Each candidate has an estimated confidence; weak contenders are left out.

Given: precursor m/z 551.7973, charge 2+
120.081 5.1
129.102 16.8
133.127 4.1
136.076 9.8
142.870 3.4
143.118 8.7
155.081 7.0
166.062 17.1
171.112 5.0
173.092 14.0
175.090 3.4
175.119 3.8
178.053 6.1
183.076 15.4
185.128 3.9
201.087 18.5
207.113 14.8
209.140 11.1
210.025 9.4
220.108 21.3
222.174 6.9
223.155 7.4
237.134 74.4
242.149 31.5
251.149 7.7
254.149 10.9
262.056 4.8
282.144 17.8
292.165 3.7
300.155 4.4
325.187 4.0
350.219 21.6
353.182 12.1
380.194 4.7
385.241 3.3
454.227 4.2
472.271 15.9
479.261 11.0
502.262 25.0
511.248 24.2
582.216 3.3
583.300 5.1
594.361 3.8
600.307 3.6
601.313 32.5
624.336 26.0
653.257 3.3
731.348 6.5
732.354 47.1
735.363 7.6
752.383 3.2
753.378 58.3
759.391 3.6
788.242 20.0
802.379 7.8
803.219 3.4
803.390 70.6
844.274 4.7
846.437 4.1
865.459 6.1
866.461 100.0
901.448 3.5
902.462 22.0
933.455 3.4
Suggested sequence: VHIEIGPDGR(+10)
Confidence: 99%
Lower-ranked matches: none close
Mods: a heavy SILAC label on R10
Chemical formula: C41[13C]6H77N11[15N]4O15
Precursor error: -0.5 ppm
Intensity explained: 49%
Neutral mass: 1101.580 Da
Residues whose order the peaks leave open: P7-D8
Fragment annotation:
120.081 5.1 [unknown]
129.102 16.8 [unknown]
133.127 4.1 [unknown]
136.076 9.8 [unknown]
142.870 3.4 [unknown]
143.118 8.7 [int IG-28]
155.081 7.0 [int GP]
166.062 17.1 [unknown]
171.112 5.0 [int IG]
173.092 14.0 [unknown]
175.090 3.4 [unknown]
175.119 3.8 [unknown]
178.053 6.1 [unknown]
183.076 15.4 [unknown]
185.128 3.9 [y1]
201.087 18.5 [unknown]
207.113 14.8 [unknown]
209.140 11.1 [a2]
210.025 9.4 [unknown]
220.108 21.3 [unknown]
222.174 6.9 [unknown]
223.155 7.4 [int HI-28]
237.134 74.4 [b2]
242.149 31.5 [y2]
251.149 7.7 [int HI]
254.149 10.9 [unknown]
262.056 4.8 [unknown]
282.144 17.8 [int EIG-18]
292.165 3.7 [unknown]
300.155 4.4 [int EIG]
325.187 4.0 [b6^2+]
350.219 21.6 [b3]
353.182 12.1 [unknown]
380.194 4.7 [int HIE]
385.241 3.3 [unknown]
454.227 4.2 [y4]
472.271 15.9 [unknown]
479.261 11.0 [b4]
502.262 25.0 [y9^2+]
511.248 24.2 [y5]
582.216 3.3 [unknown]
583.300 5.1 [unknown]
594.361 3.8 [unknown]
600.307 3.6 [unknown]
601.313 32.5 [unknown]
624.336 26.0 [y6]
653.257 3.3 [unknown]
731.348 6.5 [unknown]
732.354 47.1 [unknown]
735.363 7.6 [y7-18]
752.383 3.2 [unknown]
753.378 58.3 [y7]
759.391 3.6 [unknown]
788.242 20.0 [unknown]
802.379 7.8 [unknown]
803.219 3.4 [unknown]
803.390 70.6 [unknown]
844.274 4.7 [unknown]
846.437 4.1 [unknown]
865.459 6.1 [unknown]
866.461 100.0 [y8]
901.448 3.5 [unknown]
902.462 22.0 [unknown]
933.455 3.4 [unknown]

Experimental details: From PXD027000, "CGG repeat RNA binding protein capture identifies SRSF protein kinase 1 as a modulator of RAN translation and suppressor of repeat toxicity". Species: Homo sapiens. Protein digestion was performed with trypsin. Instrument used: Orbitrap Fusion. Fragmentation used: HCD.